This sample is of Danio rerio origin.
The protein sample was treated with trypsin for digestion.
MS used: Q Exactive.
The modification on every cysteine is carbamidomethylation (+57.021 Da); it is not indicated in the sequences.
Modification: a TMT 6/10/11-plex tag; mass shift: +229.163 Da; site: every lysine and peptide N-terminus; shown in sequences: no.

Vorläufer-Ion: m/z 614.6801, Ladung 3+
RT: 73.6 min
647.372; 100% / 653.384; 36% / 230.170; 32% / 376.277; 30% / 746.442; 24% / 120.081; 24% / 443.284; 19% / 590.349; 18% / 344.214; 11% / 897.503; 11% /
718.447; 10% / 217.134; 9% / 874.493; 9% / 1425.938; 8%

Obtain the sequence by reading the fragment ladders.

Precursor m/z = 614.6801, charge = 3+, neutral mass = 1841.018 Da.

The y series goes from the C-terminus, and its starting value is water plus a proton (19.018):
y1 376.277: +357.259 = K(+229.16)
y ion 653.384: +277.107 = perhaps N + Y (order unknown)
y ion 897.503: +244.119 = perhaps F + P, or L/I + M (order unknown)
How far from the last y ion to MH+? 944.52 = an unresolved gap

From the N-terminus, the b series, with one proton (1.007) as its origin:
b1 344.214: +343.207 = N with the terminal +229.16
b2 443.284: +99.070 = V
b3 590.349: +147.065 = F
b4 647.372: +57.023 = G
b5 746.442: +99.070 = V
b6 874.493: +128.051 = Q

Joining the ladders at b 874.493 and y 897.503: 71.04 = A

These steps get as far as NVFGVQA(244.119 Da)(277.107 Da)K, leaving the gaps open.

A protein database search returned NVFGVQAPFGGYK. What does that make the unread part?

- PF: calculated 244.121, observed 244.119
- GGY: calculated 277.106, observed 277.107
The peptide's calculated mass is 1841.024 Da.

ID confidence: near certain
Explained peaks: 120.081 is imm. F, 230.170 is whole tag, 344.214 is b1+, 376.277 is y1+, 443.284 is b2+, 590.349 is b3+, 647.372 is b4+, 653.384 is y4+, 718.447 is a5+, 746.442 is b5+, 874.493 is b6+, 897.503 is y6+